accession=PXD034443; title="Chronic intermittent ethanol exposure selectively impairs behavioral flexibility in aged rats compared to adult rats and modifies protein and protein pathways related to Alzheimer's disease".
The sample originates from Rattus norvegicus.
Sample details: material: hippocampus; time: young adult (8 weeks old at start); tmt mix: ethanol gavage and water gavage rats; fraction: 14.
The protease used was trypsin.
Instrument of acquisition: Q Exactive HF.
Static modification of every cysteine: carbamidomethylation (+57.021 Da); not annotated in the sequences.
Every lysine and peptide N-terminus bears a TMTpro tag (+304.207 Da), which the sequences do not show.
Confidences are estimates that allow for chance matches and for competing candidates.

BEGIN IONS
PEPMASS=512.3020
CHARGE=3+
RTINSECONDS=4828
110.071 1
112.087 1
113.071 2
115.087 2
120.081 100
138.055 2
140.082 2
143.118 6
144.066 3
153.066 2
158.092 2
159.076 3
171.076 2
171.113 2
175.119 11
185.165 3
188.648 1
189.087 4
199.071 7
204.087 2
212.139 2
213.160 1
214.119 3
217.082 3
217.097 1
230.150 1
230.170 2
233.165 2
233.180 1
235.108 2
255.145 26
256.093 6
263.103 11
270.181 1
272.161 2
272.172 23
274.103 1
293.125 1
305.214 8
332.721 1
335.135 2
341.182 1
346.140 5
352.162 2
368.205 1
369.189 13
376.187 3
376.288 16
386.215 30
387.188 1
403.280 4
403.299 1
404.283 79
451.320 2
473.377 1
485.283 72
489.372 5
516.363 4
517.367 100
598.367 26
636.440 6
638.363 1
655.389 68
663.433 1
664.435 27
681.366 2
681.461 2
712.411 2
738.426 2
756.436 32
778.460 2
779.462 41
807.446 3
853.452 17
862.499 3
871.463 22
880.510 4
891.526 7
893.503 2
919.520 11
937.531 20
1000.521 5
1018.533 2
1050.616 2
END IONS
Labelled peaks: 120.081 (F immonium) | 517.367 (b2) | 404.283 (b1) | 485.283 (y4) | 655.389 (y6) | 779.462 (b4) | 756.436 (y7) | 386.215 (y3) | 664.435 (b3) | 598.367 (y5) | 255.145 (y2-NH3) | 272.172 (y2) | 871.463 (y8) | 937.531 (b6) | 853.452 (y8-H2O) | 376.288 (a1) | 369.189 (y3-NH3) | 919.520 (b6-H2O) | 263.103 (int. FD) | 175.119 (y1) | 305.214 (whole tag) | 199.071 (int. DT-H2O) | 143.118 (int. GL-CO) | 256.093 (int. DTG-H2O) | 636.440 (a3) | 1000.521 (y9-H2O) | 489.372 (a2) | 189.087 (int. DT-CO) | 880.510 (b5) | 862.499 (b5-H2O) | 185.165 (int. LV-CO) | 376.187 (int. LFD) | 214.119 (int. VN) | 159.076 (int. TG) | 217.082 (int. DT) | 158.092 (y1-NH3) | 272.161 (int. TGL) | 1018.533 (y9) | 171.113 (int. GL) | 235.108 (int. FD-CO) | 738.426 (y7-H2O) | 1050.616 (b7) | 112.087 (R-NH3 immonium) | 213.160 (int. LV) | 638.363 (y6-NH3) | 274.103 (int. DTG) | 368.205 (y3-H2O) | 387.188 (int. DTGL) | 270.181 (int. GLV)
Best match: VLFDTGLVNPR (prob. 99%)
Elemental formula: C64[13C]7H116N16[15N]2O19; Precursor error: +0.1 ppm; Matched intensity: 92%; Neutral mass: 1533.884 Da